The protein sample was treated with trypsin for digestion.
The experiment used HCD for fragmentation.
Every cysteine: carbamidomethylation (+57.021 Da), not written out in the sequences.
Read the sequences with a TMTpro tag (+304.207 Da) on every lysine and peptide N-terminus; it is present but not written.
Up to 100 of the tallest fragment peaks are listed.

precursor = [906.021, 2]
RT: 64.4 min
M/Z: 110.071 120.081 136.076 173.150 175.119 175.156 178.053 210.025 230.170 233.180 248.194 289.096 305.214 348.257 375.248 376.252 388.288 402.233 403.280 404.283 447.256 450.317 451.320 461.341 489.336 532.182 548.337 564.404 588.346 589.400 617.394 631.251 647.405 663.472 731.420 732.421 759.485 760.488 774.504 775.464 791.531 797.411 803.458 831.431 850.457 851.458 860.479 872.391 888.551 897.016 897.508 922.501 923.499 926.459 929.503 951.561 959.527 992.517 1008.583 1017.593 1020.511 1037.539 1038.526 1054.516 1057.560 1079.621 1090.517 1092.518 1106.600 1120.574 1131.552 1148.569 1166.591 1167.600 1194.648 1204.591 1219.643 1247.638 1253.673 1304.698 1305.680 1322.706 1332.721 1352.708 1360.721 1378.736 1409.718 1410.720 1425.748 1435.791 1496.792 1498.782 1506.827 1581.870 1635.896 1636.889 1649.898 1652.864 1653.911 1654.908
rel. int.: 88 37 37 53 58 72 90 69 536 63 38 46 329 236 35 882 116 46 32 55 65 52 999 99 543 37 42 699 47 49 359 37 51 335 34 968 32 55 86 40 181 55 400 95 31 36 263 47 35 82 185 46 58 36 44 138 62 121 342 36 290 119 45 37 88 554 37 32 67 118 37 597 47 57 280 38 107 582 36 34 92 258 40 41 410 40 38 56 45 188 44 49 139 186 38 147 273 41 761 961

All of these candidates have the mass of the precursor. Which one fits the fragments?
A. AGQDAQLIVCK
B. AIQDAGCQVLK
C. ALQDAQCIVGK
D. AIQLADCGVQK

Option B. The b and y ions that match come to 4 for A, 20 for B, 12 for C and 8 for D.

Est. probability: 0.99
Matched peaks: 289.096: internal-CQ, 305.214: tag ion, 348.257: a1, 376.252: b1, 451.320: y1, 461.341: a2, 489.336: b2, 564.404: y2, 589.400: a3, 617.394: b3, 663.472: y3, 732.421: b4, 774.504: y4-NH3, 775.464: a5, 791.531: y4, 803.458: b5, 860.479: b6, 897.016: precursor-H2O^2, 897.508: precursor-NH3^2, 951.561: y5, 992.517: a7, 1008.583: y6, 1020.511: b7, 1079.621: y7, 1120.574: a8, 1131.552: b8-NH3, 1148.569: b8, 1194.648: y8, 1219.643: a9, 1247.638: b9, 1304.698: y9-H2O, 1305.680: y9-NH3, 1322.706: y9, 1332.721: a10, 1360.721: b10, 1435.791: y10